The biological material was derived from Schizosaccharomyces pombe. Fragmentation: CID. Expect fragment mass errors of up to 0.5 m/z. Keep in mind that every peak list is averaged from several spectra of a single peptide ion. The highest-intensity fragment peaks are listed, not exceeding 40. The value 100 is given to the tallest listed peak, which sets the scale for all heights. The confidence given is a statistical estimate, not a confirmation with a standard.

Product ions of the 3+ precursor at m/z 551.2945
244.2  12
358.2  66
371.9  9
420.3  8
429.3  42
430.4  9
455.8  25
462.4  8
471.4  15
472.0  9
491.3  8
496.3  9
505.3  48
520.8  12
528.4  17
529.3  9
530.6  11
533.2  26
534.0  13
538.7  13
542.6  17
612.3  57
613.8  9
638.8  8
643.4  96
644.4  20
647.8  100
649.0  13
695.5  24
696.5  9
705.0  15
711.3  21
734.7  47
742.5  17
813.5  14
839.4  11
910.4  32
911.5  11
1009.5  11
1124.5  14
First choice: ALYTYVQAVDVANPK
Match confidence: near certain
Alternatives: n/a
Modifications: none
Order not shown by the fragments: A1-L2, Y3-Y5, P14-K15
Annotated peaks: 244.2 y2 | 358.2 y3 | 371.9 y7++ | 420.3 b7++ | 429.3 y4 | 430.4 y4 isotope | 455.8 b8++ | 462.4 y9-H2O++ | 471.4 y9++ | 496.3 b9-H2O++ | 505.3 b9++ | 520.8 y10++ | 528.4 y5 | 612.3 b5 | 643.4 y6 | 644.4 y6 isotope | 647.8 b12++ | 705.0 b13++ | 711.3 b6 | 734.7 y13++ | 742.5 y7 | 813.5 y8 | 839.4 b7 | 910.4 b8 | 911.5 b8 isotope | 1009.5 b9 | 1124.5 b10